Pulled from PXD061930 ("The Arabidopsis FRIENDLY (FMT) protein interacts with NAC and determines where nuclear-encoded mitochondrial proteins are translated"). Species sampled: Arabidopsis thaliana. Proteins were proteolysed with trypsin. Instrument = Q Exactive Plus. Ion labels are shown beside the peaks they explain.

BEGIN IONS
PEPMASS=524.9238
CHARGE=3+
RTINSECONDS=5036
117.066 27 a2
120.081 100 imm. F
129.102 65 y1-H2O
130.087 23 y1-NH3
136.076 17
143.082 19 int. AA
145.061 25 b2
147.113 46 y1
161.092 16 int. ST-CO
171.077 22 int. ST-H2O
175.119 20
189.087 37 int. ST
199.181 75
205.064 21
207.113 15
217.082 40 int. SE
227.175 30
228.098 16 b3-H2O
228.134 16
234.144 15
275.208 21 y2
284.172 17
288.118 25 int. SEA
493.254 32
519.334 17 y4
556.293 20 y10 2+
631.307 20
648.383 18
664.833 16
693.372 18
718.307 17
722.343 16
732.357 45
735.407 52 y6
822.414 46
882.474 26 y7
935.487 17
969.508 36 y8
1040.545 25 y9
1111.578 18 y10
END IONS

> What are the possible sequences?
GSTSEAASFSEMLKK [very high, 99%]

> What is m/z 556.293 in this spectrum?
Identity of m/z 556.293: y10 2+ - the last 10 residues (AASFSEMLKK), charge 2+.

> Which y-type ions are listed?
y1, y2, y4, y6, y7, y8, y9 and y10.

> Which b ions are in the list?
b2.